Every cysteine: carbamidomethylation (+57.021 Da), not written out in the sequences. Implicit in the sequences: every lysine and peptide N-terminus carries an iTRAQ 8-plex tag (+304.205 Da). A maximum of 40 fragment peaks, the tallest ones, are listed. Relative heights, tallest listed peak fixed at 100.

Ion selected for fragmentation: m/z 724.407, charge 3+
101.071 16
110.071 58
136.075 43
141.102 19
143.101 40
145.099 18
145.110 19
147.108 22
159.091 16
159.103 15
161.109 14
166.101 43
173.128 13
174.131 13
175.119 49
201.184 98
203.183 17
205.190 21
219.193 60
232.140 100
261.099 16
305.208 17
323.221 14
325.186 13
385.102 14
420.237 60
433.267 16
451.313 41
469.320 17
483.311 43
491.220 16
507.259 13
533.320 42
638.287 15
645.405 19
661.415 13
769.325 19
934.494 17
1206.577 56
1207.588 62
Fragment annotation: 175.119: y1 +R | 232.140: y2 +G | 491.220: y5 +GSD | 638.287: y6 +F | 769.325: y7 +M | 1206.577: y11 | 420.237: b1 +D | 533.320: b2 +L | 483.311: b3++ +K | 645.405: b6++ +PLN | 325.186: PLN internal | 1207.588: y11 M+1
Putative IDs:
1. DLKPLNIMFGSDGR (99%)
Molecular formula: C82[13C]14H159N25[15N]2O27S
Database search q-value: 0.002
From protein: non-specific serine/threonine protein kinase (PKR, K4MMY6)
Protein positions: 542-555
Protein's organism: Ctenopharyngodon idella
Neutral mass: 2170.199 Da
Stretches of unproven order: P4-N6, G10-D12

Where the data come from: Peptides were generated by digestion with trypsin. Spectra were acquired on Q Exactive.